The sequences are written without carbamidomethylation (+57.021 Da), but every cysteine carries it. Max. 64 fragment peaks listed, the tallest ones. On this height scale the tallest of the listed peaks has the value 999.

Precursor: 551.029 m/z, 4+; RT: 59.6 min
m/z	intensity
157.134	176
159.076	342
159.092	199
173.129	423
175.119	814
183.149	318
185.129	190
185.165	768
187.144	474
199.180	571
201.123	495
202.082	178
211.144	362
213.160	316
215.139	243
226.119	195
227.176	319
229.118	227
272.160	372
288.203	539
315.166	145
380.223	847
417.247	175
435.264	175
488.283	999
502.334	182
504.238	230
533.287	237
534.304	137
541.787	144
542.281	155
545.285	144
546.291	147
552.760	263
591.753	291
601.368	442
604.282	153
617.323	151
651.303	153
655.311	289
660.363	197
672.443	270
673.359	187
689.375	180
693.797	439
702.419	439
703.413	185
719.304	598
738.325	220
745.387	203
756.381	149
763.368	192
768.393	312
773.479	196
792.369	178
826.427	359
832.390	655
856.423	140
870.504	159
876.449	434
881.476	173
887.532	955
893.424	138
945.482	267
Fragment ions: y4 = 488.283, y1 = 175.119, y2 = 288.203, y5 = 601.368, b13 2+ = 693.797, y6 = 702.419, internal-GIT = 272.160, b11 2+ = 591.753, b2 = 202.082, y3 = 417.247, b3 = 315.166
Call: NSLKEAN(+0.98)HDGDFGITLAELR
Match confidence: likely, 70%
Alternatives: N(+0.98)SLKEANHDGDFGITLAELR [long shot, 15%]
The site of the modification is ambiguous.
Measured neutral mass: 2200.087 Da

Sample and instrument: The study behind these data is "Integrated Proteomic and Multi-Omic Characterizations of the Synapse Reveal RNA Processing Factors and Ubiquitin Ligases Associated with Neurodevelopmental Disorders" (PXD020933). Species in the dataset: Homo sapiens and Mus musculus. The sample: strain: hiPSC-derived induced neurons; material: induced neurons; time: 3 weeks; extract: postsynaptic density fraction. Peptides were produced with trypsin as the protease. Acquisition: HCD on Q Exactive.